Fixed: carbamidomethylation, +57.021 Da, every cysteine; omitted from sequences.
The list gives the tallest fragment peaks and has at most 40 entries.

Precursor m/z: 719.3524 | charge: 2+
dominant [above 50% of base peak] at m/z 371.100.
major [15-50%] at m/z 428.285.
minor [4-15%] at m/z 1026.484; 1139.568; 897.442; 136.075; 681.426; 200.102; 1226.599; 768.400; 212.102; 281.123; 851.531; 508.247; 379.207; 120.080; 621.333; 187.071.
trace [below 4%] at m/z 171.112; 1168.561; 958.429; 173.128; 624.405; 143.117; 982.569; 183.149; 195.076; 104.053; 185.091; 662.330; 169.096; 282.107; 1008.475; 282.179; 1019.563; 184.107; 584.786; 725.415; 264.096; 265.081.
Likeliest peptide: NPSLEEFIEGFR
Conf.: 99%
Could also be: -
Precursor error: -2.3 ppm | Intensity explained: 32% | Backbone bonds with an ion: 9 of 11 | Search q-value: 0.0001 | Protein: Myosin-2 essential light chain-like (LOC116297489, A0A6P8I212) | Location: 78-89 | Residues whose order the peaks leave open: G10-R12
Peaks accounted for:
Imm-F	120.08
a2	184.11
b2-NH3	195.08
b2	212.10
b3-H2O	281.12
b3-NH3	282.11
y3	379.21
y4	508.25
y5	621.33
y11++	662.33
y6	768.40
y7	897.44
y8-H2O	1008.48
y8	1026.48
y9	1139.57
y10	1226.60

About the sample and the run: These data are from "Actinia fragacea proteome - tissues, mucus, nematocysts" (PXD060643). The sample was sourced from Actinia fragacea. Sample conditions: extract: SDT buffer protein extract, trypsin digest. The protein sample was treated with trypsin for digestion. Acquired on Q Exactive HF with HCD.